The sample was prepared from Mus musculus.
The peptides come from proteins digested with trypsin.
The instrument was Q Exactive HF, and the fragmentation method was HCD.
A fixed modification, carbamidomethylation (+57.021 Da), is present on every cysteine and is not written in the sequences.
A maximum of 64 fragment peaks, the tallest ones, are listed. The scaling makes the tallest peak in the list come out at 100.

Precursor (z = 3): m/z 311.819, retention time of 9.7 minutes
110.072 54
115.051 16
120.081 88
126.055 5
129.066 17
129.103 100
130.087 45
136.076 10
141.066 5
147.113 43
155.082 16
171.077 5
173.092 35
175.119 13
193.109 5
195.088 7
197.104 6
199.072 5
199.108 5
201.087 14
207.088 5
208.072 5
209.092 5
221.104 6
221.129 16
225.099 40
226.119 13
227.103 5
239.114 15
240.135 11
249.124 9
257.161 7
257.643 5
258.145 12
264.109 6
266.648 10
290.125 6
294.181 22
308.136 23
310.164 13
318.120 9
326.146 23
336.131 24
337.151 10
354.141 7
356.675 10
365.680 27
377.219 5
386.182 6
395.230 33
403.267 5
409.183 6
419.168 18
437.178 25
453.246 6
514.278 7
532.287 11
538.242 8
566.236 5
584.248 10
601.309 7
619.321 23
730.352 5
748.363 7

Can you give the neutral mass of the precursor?
932.435 Da, i.e. (m/z − 1.00728) × 3.

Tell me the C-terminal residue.
Lysine (K)

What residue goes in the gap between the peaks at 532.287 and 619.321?
The step is 87.034; serine (S) has residue mass 87.032 and matches it.

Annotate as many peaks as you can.
y1 at 147.113, y2 at 294.181, y3 at 395.230, y4 at 532.287, y4²⁺ at 266.648, y5 at 619.321, y5²⁺ at 310.164, y6 at 748.363, b2 at 115.051, y1-H2O at 129.103, y1-NH3 at 130.087, y3-H2O at 377.219, y4-H2O at 514.278, y4-H2O²⁺ at 257.643, y5-H2O at 601.309, y6-H2O at 730.352, y6-H2O²⁺ at 365.680, int. GA at 129.066, int. AE-CO at 173.092, int. SH-CO at 197.104, int. AE at 201.087, int. SH-H2O at 207.088, int. HT-H2O at 221.104, int. TF-CO at 221.129, int. SH at 225.099, int. HT at 239.114, int. TF at 249.124, int. SHT-H2O at 308.136, int. SHT at 326.146, int. ESH-H2O at 336.131, int. ESH at 354.141, int. HTF at 386.182, immonium H at 110.072, immonium F at 120.081

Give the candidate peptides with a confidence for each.
GGAESHTFK
Conf.: 0.99

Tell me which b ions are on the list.
b2.

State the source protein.
Cysteine-rich protein 1 (Crip1, P63254), residues 69 to 77.

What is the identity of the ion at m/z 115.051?
m/z 115.051: b2, the first 2 residues (GG), charge 1+.